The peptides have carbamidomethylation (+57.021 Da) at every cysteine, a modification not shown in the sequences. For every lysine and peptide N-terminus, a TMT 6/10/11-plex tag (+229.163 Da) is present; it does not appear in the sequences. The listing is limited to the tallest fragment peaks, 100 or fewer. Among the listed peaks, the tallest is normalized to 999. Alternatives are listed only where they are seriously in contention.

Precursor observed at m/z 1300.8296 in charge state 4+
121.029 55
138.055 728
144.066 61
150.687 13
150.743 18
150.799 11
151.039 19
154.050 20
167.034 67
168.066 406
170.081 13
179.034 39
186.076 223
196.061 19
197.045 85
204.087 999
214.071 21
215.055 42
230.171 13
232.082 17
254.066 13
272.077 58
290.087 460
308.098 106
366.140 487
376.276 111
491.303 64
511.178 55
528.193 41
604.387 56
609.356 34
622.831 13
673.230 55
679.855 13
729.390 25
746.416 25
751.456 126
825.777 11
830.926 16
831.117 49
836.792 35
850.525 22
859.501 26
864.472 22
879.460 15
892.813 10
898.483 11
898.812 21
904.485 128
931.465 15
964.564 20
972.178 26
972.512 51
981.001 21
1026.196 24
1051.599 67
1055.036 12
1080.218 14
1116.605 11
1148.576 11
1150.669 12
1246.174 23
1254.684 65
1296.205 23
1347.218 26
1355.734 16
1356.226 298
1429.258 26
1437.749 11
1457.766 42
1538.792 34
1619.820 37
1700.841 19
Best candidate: ELHHLQEQN(+2689.91)VSNVFLDK with an M+2 precursor
Match confidence: probable, 90%
Next best: none
Elemental formula: C207[13C]8H343N35[15N]2O109; Monoisotopic mass: 5197.2643 Da; Explained intensity: 84%; Measured neutral mass: 5199.289 Da (M+2 peak); Stretches of unproven order: E1-H3, Q6-E7
Matched peaks:
HexNAc fragment	138.055
HexNAc fragment	144.066
HexNAc-2H2O	168.066
HexNAc-H2O	186.076
HexNAc	204.087
tag ion	230.171
NeuGc-H2O	290.087
NeuGc	308.098
HexHexNAc	366.140
y1	376.276
y2	491.303
Hex2HexNAc	528.193
y3	604.387
b3	609.356
b8++	622.831
b9++	679.855
b10++	729.390
b4	746.416
y4	751.456
Y0+++	836.792
y5	850.525
b5	859.501
b13++	879.460
Y1+++	904.485
y6	964.564
Y2+++	972.178
Y2+++ 13C	972.512
Y3+++	1026.196
y7	1051.599
Y4+++	1080.218
b7	1116.605
y8	1150.669
Y0++	1254.684
Y1++	1356.226
Y1+Fuc++	1429.258
b10	1457.766
Y3++	1538.792
Y4++	1619.820
Y5++	1700.841

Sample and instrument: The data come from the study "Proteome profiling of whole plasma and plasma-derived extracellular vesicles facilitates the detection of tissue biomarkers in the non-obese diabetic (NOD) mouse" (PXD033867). The analysed material came from Mus musculus. Experimental condition: strain: NOD; fraction: HiRIEF fraction 01. The digesting enzyme was trypsin. Instrument = Q Exactive HF; fragmentation = HCD.